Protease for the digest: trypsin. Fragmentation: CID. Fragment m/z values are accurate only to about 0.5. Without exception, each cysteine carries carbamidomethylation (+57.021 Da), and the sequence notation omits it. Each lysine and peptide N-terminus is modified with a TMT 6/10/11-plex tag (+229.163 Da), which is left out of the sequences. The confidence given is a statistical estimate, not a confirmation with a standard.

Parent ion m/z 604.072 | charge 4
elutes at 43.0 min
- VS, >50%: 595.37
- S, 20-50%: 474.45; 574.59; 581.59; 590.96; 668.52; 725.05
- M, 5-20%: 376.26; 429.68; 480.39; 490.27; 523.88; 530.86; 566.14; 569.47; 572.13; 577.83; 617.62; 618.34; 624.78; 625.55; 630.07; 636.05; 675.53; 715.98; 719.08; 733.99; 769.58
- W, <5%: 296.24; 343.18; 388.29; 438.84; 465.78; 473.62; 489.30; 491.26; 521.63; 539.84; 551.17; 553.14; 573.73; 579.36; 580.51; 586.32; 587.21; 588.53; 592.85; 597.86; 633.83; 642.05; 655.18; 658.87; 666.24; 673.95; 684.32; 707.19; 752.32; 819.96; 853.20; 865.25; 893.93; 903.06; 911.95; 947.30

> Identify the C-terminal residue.
Lysine [K].

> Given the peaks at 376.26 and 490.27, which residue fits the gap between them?
The observed gap, 114.01, agrees with the residue mass of asparagine (N), 114.04.

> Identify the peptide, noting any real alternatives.
GTGASATTTTTSTVPCVTNK [firm]

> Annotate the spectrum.
y(3)++ (296.24); y(1) (376.26); y(6)++ (474.45); y(2) (490.27); y(2) M+1 (491.26); y(7)++ (523.88); b(10)-H2O++ (530.86); b(10)++ (539.84); b(12)-H2O++ (624.78); b(12)++ (633.83); y(10)++ (668.52); b(13)-H2O++ (675.53); b(13)++ (684.32); y(11)++ (719.08); b(14)-H2O++ (725.05); b(14)++ (733.99); y(12)++ (769.58); y(13)++ (819.96); b(17)++ (911.95)

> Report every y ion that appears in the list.
y1, y2, y3, y6, y7, y10, y11, y12 and y13.

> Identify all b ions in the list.
b10, b12, b13, b14 and b17.

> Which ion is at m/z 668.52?
The signal at m/z 668.52 corresponds to y(10)++, namely the last 10 residues (TSTVPCVTNK), charge 2+.